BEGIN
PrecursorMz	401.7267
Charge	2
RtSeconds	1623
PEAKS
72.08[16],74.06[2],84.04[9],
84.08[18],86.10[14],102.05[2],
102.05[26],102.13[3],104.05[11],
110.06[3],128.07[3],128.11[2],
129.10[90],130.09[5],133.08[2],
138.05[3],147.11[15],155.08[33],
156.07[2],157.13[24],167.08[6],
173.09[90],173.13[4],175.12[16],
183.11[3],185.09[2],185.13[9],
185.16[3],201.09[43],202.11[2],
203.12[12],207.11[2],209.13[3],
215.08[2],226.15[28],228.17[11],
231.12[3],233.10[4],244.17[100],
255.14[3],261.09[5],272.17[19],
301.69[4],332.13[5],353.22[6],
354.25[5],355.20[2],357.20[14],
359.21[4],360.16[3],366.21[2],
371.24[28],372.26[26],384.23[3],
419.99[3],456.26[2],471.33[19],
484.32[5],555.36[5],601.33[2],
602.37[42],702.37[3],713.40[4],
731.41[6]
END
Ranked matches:
1) AEMVKPK - 99%
Mods: none | Explained intensity: 73% | Source protein: Hydrogenase maturation factor HypA (hypA, Q6M0H0) | Position in protein: 69-75 | Precursor neutral mass: 801.439 Da | Order not fixed by the main ion series: none
Marked peaks: 147.11 -> y1, 244.17 -> y2, 372.26 -> y3, 471.33 -> y4, 602.37 -> y5, 301.69 -> y5^2+, 731.41 -> y6, 366.21 -> y6^2+, 201.09 -> b2, 332.13 -> b3, 129.10 -> y1-H2O, 130.09 -> y1-NH3, 226.15 -> y2-H2O, 354.25 -> y3-H2O, 713.40 -> y6-H2O, 357.20 -> y6-H2O^2+, 173.09 -> a2, 203.12 -> int. MV-CO, 228.17 -> int. VK, 231.12 -> int. MV, 233.10 -> int. EM-CO, 261.09 -> int. EM, 359.21 -> int. MVK, 360.16 -> int. EMV, 456.26 -> int. MVKP, 72.08 -> imm. V, 84.04 -> imm. E-H2O, 84.08 -> imm. K-NH3, 102.05 -> imm. E, 104.05 -> imm. M

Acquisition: Organism: Methanococcus maripaludis. Conditions of this sample: material: Strep-Tactin affinity-purified protein complexes. For digestion, trypsin was used. Data acquired on Orbitrap Fusion Lumos.